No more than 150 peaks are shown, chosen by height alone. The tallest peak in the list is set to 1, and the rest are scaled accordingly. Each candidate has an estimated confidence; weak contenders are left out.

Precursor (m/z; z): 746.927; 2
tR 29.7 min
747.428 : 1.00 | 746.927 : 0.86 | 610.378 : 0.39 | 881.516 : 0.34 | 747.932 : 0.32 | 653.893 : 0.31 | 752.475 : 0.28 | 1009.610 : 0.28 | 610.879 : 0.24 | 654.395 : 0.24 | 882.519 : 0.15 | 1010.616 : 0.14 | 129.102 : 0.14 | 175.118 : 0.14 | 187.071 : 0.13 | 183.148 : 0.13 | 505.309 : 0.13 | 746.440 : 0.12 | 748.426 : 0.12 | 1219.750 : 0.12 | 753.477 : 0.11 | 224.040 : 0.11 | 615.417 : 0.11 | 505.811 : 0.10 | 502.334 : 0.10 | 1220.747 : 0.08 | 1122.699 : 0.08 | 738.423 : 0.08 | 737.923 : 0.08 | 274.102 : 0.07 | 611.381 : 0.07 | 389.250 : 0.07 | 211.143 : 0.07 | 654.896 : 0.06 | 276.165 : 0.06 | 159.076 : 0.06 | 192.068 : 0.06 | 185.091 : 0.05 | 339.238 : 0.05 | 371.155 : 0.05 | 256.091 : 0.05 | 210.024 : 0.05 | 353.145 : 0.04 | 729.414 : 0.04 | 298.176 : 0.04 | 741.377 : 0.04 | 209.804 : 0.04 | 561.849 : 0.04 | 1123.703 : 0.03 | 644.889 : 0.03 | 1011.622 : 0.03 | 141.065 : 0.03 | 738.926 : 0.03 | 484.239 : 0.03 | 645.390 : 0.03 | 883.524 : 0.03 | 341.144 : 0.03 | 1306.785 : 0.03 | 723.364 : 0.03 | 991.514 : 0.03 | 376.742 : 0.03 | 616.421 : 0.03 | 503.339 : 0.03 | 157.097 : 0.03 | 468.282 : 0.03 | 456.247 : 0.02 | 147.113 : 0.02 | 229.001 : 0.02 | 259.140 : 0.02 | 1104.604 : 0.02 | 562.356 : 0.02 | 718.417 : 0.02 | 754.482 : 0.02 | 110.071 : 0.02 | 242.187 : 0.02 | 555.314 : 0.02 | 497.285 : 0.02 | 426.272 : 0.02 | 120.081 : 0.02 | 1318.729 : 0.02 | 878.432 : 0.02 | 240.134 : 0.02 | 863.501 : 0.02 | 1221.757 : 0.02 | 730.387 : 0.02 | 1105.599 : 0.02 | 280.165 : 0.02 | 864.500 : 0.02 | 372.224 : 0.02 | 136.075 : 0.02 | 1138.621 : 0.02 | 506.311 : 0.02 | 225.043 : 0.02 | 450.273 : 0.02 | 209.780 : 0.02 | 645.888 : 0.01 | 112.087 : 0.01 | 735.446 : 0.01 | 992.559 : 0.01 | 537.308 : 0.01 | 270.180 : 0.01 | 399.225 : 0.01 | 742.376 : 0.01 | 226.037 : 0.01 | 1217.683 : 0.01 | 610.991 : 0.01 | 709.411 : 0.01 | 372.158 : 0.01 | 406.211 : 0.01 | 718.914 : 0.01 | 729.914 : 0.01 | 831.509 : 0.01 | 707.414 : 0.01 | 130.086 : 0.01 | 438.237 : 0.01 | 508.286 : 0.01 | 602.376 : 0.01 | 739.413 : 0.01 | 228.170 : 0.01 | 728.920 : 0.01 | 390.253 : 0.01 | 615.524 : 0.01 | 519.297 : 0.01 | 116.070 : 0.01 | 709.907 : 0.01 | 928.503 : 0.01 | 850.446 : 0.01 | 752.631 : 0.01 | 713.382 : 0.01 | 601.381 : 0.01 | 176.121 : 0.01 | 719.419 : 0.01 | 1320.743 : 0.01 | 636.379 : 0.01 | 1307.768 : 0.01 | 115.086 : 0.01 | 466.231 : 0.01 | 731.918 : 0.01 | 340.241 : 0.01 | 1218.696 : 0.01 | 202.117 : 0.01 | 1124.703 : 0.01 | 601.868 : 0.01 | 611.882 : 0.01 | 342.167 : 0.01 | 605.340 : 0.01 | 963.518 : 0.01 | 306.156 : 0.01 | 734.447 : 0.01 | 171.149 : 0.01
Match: GESPIKEHLLLTR
Confidence: confident
PTMs: none
Elemental formula: C66H113N19O20
Explained intensity: 85%
Bond coverage: 12 of 12
Annotated peaks: p²⁺ M+1 at 747.428 | p²⁺ at 746.927 | y10²⁺ at 610.378 | y7 at 881.516 | p²⁺ M+2 at 747.932 | y11²⁺ at 653.893 | y6 at 752.475 | y8 at 1009.610 | y10²⁺ M+1 at 610.879 | y11²⁺ M+1 at 654.395 | y7 M+1 at 882.519 | y8 M+1 at 1010.616 | y1 at 175.118 | b2 at 187.071 | internal PI-CO at 183.148 | y8²⁺ at 505.309 | y10 at 1219.750 | y6 M+1 at 753.477 | y5 at 615.417 | y8²⁺ M+1 at 505.811 | y4 at 502.334 | y10 M+1 at 1220.747 | y9 at 1122.699 | p-H2O²⁺ M+1 at 738.423 | p-H2O²⁺ at 737.923 | b3 at 274.102 | y10²⁺ M+2 at 611.381 | y3 at 389.250 | internal PI at 211.143 | y11²⁺ M+2 at 654.896 | y2 at 276.165 | a2 at 159.076 | internal SP at 185.091 | internal PIK at 339.238 | b4 at 371.155 | b3-H2O at 256.091 | b4-H2O at 353.145 | internal SPI at 298.176 | b7 at 741.377 | y9²⁺ at 561.849 | y9 M+1 at 1123.703 | y11-H2O²⁺ at 644.889 | y8 M+2 at 1011.622 | p-H2O²⁺ M+2 at 738.926 | b5 at 484.239 | y11-H2O²⁺ M+1 at 645.390 | y7 M+2 at 883.524 | y11 at 1306.785 | b7-H2O at 723.364 | b9 at 991.514 | y6²⁺ at 376.742 | y5 M+1 at 616.421 | y4 M+1 at 503.339 | internal SP-CO at 157.097 | internal PIKE at 468.282 | a5 at 456.247 | y2-NH3 at 259.140 | b10 at 1104.604 | y9²⁺ M+1 at 562.356 | y12²⁺ at 718.417 | y6 M+2 at 754.482 | imm. H at 110.071 | internal IK at 242.187 | internal SPIK at 426.272 | b12 at 1318.729 | b8 at 878.432 | y7-H2O at 863.501 | y10 M+2 at 1221.757 | b10 M+1 at 1105.599 | internal SPI-H2O at 280.165 | y7-H2O M+1 at 864.500 | y3-NH3 at 372.224 | y8²⁺ M+2 at 506.311 | y11-H2O²⁺ M+2 at 645.888 | imm. R-NH3 at 112.087 | y6-NH3 at 735.446 | b7 M+1 at 742.376 | b11 at 1217.683 | y12-H2O²⁺ at 709.411 | b4 M+1 at 372.158 | y12²⁺ M+1 at 718.914 | internal IKEH at 508.286 | y10-NH3²⁺ M+1 at 602.376 | y3 M+1 at 390.253 | y12-H2O²⁺ M+1 at 709.907 | a7 at 713.382 | y1 M+1 at 176.121 | y12²⁺ M+2 at 719.419 | b5-H2O at 466.231 | internal PIK M+1 at 340.241 | b11 M+1 at 1218.696 | y9 M+2 at 1124.703 | y10-NH3²⁺ at 601.868 | y10²⁺ M+3 at 611.882 | internal PIKEH at 605.340 | a9 at 963.518

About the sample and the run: Digest: trypsin. The measurements were made on Q Exactive HF.